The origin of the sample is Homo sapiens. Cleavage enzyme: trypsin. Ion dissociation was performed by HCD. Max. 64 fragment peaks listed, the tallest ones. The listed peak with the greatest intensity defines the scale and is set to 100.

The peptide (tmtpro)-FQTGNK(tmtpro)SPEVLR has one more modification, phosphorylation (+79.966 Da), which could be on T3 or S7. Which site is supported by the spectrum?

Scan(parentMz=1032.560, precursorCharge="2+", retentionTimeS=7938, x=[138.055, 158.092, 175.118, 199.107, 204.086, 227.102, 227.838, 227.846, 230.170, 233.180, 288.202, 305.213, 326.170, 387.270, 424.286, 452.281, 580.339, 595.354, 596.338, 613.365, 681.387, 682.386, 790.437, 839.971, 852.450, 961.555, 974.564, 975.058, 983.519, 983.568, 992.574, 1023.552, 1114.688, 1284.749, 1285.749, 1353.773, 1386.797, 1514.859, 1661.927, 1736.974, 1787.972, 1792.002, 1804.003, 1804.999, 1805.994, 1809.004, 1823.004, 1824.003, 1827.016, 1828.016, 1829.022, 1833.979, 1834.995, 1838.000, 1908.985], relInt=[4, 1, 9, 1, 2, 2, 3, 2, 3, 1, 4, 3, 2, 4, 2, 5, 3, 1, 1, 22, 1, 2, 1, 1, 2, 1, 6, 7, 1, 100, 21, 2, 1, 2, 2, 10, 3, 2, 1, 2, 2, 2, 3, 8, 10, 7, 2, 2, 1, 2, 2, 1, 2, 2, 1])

Site = S7; peptide = (tmtpro)-FQTGNK(tmtpro)S(ph)PEVLR. The observation of b3 at 681.387, b5 at 852.450 and b6 at 1284.749 is consistent with S7 and inconsistent with T3.

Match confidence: 99%
Explained peaks: 158.092 [y1-NH3] | 175.118 [y1] | 199.107 [internal PE-CO] | 227.102 [internal PE] | 288.202 [y2] | 305.213 [intact tag] | 326.170 [internal PEV] | 387.270 [y3] | 424.286 [a1] | 452.281 [b1] | 580.339 [b2] | 595.354 [y5-H2O] | 596.338 [y5-NH3] | 613.365 [y5] | 681.387 [b3] | 682.386 [y6-H3PO4] | 790.437 [b9-H3PO4++] | 839.971 [b10-H3PO4++] | 852.450 [b5] | 983.568 [prec-H3PO4++] | 1023.552 [prec-H2O++] | 1114.688 [y7-H3PO4] | 1284.749 [b6] | 1285.749 [y9-H3PO4] | 1353.773 [b7-H3PO4] | 1386.797 [y10-H3PO4] | 1514.859 [y11-H3PO4]